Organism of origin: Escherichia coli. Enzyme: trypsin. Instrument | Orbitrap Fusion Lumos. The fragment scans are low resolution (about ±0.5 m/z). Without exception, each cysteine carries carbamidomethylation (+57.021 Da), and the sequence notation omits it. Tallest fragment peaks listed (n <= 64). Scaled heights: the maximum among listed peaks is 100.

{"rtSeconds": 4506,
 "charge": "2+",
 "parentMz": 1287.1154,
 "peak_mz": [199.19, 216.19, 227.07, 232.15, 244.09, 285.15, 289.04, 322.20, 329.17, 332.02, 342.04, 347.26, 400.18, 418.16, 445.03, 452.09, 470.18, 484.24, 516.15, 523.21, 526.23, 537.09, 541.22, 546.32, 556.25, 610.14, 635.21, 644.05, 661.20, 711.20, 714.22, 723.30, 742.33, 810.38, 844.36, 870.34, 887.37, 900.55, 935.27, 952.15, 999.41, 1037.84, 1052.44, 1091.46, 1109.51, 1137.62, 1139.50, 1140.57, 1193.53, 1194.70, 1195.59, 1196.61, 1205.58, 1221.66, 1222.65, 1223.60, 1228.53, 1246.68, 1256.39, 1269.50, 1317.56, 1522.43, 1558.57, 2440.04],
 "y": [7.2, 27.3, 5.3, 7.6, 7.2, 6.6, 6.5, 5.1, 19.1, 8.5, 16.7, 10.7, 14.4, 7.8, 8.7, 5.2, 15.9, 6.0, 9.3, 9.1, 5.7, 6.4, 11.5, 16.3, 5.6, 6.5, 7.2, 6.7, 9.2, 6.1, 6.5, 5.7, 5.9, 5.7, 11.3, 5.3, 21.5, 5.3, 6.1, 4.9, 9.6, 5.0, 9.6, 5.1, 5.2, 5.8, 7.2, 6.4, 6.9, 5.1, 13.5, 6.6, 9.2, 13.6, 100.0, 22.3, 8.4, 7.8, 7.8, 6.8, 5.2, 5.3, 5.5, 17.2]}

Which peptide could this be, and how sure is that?
  SQLACGNLAHGFAACQPEDKASLK, probability 99%

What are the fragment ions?
y3 +SLK = 347.26 | y4 +A = 418.16 | y5 +K = 546.32 | y6 +D = 661.20 | y11 = 1246.68 | y12 +A = 1317.56 | b2 +SQ = 216.19 | b3 +L = 329.17 | b4 +A = 400.18 | b8 = 844.36 | b10 +AH = 1052.44 | b11 +G = 1109.51 | b15 = 1558.57 | y8-NH3 = 870.34 | b2-NH3 = 199.19 | b7-NH3 = 714.22 | b11-H2O = 1091.46 | y8 or a9 = 887.37 | y11-H2O or a12 = 1228.53

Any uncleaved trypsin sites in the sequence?
Number missed: 1, directly after K20.

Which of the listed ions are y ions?
y3, y4, y5, y6, y11 and y12.

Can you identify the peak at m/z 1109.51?
The annotation at m/z 1109.51 is b11, which stands for the first 11 residues (SQLACGNLAHG), charge 1+.